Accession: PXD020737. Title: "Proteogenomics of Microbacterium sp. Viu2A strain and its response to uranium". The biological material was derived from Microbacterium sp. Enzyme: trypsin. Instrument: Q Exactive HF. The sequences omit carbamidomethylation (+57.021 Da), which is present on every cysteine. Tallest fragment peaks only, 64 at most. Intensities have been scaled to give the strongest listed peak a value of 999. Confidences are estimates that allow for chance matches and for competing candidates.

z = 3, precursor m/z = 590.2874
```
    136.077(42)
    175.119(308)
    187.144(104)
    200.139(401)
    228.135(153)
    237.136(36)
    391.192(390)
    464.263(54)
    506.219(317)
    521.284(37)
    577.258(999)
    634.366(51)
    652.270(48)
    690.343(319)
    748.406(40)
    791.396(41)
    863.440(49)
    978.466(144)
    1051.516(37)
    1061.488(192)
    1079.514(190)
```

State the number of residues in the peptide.
It contains 16 residues.

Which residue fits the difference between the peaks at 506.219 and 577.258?
Observed difference: 71.039. Matching residue: alanine (A). Residue mass: 71.037.

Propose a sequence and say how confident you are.
1) NIVHGINDDTIADTDR: firm

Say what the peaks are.
175.119 [y1+], 391.192 [y3+], 506.219 [y4+], 577.258 [y5+], 690.343 [y6+], 791.396 [y7+], 228.135 [b2+], 464.263 [b4+], 521.284 [b5+], 634.366 [b6+], 748.406 [b7+], 863.440 [b8+], 978.466 [b9+], 1079.514 [b10+], 200.139 [a2+], 1051.516 [a10+], 237.136 [VH internal]

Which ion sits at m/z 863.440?
The peak at m/z 863.440 comes from b8+, that is, the first 8 residues (NIVHGIND), charge 1+.